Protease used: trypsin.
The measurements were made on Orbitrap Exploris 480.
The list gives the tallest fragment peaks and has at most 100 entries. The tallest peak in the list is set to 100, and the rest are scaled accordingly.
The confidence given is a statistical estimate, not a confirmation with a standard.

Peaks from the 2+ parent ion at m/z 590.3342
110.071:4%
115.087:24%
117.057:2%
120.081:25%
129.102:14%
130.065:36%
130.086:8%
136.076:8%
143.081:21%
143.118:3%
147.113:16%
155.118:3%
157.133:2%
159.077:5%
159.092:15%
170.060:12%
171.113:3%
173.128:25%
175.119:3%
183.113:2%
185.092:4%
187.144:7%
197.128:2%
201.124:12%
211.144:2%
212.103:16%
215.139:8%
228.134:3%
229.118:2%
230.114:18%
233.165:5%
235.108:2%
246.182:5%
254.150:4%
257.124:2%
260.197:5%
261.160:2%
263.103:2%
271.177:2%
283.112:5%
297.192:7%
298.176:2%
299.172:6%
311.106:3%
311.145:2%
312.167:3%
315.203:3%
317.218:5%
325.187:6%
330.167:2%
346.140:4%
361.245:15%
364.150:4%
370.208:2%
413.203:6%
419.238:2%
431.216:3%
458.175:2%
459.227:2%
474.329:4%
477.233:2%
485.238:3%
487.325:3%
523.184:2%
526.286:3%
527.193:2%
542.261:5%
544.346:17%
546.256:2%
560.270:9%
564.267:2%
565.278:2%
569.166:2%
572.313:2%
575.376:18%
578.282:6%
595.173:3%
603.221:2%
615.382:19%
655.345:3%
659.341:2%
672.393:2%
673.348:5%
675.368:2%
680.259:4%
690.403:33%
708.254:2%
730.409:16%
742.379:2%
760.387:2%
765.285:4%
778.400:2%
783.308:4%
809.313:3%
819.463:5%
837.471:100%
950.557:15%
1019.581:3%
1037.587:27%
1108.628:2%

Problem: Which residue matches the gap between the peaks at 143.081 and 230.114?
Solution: The gap equals 87.033 and corresponds to serine (S), which has a residue mass of 87.032.

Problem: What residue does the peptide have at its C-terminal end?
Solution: K, lysine.

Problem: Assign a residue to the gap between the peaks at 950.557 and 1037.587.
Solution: The separation is 87.030, consistent with serine (S) at residue mass 87.032.

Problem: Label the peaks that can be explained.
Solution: 147.113 y1 | 260.197 y2 | 361.245 y3 | 474.329 y4 | 575.376 y5 | 690.403 y6 | 837.471 y7 | 419.238 y7²⁺ | 950.557 y8 | 1037.587 y9 | 1108.628 y10 | 143.081 b2 | 230.114 b3 | 129.102 y1-H2O | 130.086 y1-NH3 | 672.393 y6-H2O | 819.463 y7-H2O | 1019.581 y9-H2O | 212.103 b3-H2O | 325.187 b4-H2O | 115.087 a2 | 159.077 AS internal | 173.128 SL-CO internal | 183.113 SL-H2O internal | 187.144 TI-CO internal | 197.128 TI-H2O internal | 201.124 SL internal | 215.139 TI internal | 233.165 LF-CO internal | 235.108 FD-CO internal | 261.160 LF internal | 263.103 FD internal | 330.167 DTI internal | 346.140 FDT-H2O internal | 364.150 FDT internal | 431.216 DTIT internal | 477.233 LFDT internal | 120.081 immonium F

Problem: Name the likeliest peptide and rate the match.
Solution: AASLFDTITIK (99%)

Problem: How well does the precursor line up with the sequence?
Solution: The calculated m/z is 590.3346, so the error is -0.7 ppm.

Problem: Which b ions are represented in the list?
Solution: b2 and b3.

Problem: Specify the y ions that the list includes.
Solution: y1, y2, y3, y4, y5, y6, y7, y8, y9 and y10.